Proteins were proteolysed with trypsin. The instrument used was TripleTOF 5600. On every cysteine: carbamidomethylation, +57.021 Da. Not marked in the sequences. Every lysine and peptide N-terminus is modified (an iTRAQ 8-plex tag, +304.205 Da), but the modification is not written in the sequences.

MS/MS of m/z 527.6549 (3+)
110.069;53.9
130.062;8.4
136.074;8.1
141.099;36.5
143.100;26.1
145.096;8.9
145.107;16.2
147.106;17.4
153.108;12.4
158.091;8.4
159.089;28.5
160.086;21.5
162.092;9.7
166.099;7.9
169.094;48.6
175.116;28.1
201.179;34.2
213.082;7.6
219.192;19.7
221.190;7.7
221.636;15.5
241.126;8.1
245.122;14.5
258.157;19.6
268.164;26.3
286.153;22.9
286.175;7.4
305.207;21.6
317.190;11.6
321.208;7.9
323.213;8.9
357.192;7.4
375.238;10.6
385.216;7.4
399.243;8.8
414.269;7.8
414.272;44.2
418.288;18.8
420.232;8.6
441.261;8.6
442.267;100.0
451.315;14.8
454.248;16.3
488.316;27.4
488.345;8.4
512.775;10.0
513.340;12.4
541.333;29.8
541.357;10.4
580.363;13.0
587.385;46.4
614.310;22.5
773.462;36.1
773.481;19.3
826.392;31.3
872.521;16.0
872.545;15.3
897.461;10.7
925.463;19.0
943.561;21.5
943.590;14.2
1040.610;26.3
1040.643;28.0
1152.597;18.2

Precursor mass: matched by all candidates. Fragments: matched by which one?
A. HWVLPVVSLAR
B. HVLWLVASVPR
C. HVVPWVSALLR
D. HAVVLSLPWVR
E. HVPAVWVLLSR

HVPAVWVLLSR, labeled E.

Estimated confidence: secure, 99%
What each peak is: imm(H) (110.069); PA-CO internal (141.099); y1-NH3 (158.091); imm(W) (159.089); PA internal (169.094); y1 (175.116); b1++ (221.636); y2-NH3 (245.122); VW-CO internal (258.157); VPA internal (268.164); VW internal (286.153); cleaved tag (305.207); y3 (375.238); VWV internal (385.216); a1 (414.272); b1 (442.267); y4 (488.316); a2 (513.340); b2 (541.333); y5 (587.385); y6 (773.462); y7 (872.545); y8 (943.561); y9 (1040.610)